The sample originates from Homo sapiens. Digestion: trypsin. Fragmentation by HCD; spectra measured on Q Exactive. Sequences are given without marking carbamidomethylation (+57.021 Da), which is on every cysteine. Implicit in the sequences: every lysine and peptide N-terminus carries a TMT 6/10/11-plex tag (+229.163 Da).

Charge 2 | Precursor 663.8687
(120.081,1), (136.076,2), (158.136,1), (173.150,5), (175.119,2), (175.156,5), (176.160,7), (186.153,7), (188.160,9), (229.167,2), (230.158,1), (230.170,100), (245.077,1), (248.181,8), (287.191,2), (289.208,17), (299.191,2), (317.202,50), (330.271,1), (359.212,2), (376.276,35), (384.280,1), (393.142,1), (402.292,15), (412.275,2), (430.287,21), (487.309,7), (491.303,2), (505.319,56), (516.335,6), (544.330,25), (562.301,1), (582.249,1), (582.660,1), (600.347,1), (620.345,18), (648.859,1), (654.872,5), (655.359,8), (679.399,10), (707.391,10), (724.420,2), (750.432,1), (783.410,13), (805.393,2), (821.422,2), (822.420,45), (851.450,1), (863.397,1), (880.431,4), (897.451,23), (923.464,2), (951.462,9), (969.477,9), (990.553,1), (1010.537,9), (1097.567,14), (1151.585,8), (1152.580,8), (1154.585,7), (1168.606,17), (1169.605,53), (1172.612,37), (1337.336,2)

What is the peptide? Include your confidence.
SINYDEK
How sure: 99%

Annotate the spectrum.
imm(Y) = 136.076, intact tag = 230.170, internal DE = 245.077, a1 = 289.208, b1 = 317.202, y1 = 376.276, internal NYD = 393.142, a2 = 402.292, b2-H2O = 412.275, b2 = 430.287, y2-H2O = 487.309, y2 = 505.319, a3 = 516.335, b3 = 544.330, y3 = 620.345, p-NH3++ = 655.359, a4 = 679.399, b4 = 707.391, y4 = 783.410, b5-NH3 = 805.393, b5 = 822.420, y5-NH3 = 880.431, y5 = 897.451, a6 = 923.464, b6 = 951.462, y6 = 1010.537

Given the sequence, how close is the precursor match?
Expected m/z 663.8689; deviation -0.3 ppm.

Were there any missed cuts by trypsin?
None were missed.

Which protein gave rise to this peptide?
E3 ubiquitin-protein ligase UBR4 (UBR4, Q5T4S7), residues 3689 to 3695.